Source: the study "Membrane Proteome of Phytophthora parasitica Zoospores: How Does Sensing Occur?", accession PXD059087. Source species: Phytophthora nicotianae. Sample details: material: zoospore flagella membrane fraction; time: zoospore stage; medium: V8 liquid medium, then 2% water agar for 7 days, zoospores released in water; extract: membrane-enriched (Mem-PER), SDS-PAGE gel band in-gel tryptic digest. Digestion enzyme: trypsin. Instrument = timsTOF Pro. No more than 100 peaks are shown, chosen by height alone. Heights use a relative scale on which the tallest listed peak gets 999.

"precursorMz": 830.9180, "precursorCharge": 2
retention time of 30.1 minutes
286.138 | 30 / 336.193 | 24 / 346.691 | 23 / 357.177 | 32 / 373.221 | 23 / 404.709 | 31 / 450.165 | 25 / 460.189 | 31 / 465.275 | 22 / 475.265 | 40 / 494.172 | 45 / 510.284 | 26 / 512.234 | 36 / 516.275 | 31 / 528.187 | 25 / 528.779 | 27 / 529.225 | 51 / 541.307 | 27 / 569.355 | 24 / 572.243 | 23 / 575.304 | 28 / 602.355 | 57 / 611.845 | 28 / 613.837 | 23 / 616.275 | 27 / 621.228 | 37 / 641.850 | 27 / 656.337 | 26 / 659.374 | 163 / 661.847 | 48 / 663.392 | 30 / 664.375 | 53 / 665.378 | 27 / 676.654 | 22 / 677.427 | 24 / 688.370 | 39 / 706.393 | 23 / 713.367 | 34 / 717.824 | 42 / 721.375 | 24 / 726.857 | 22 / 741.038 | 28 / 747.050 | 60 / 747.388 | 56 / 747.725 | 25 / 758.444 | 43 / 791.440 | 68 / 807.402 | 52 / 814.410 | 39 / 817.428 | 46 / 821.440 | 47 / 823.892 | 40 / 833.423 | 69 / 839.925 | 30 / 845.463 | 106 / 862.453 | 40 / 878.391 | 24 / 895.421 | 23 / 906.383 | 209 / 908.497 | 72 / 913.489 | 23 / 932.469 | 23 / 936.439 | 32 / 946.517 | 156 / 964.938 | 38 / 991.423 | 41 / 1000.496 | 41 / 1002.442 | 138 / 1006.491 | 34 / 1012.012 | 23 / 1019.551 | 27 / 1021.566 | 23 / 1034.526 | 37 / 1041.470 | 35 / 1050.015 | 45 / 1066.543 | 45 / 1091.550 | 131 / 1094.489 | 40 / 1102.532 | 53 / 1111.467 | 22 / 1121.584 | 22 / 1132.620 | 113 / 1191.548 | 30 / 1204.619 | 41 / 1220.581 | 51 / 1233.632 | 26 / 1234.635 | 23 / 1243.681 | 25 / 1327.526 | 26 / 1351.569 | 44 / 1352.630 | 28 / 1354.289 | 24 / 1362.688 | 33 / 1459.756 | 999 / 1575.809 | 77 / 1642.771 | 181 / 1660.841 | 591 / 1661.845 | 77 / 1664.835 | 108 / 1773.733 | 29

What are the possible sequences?
* SNPETWTSVGQDVLK: 0.99

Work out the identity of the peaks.
529.225 b5, 602.355 y5, 659.374 y6, 721.375 y13-H2O++, 758.444 y7, 845.463 y8, 946.517 y9, 1002.442 b9, 1041.470 b10-H2O, 1132.620 y10, 1233.632 y11, 1234.635 y11 isotope, 1362.688 y12, 1459.756 y13

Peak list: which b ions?
b5 and b9.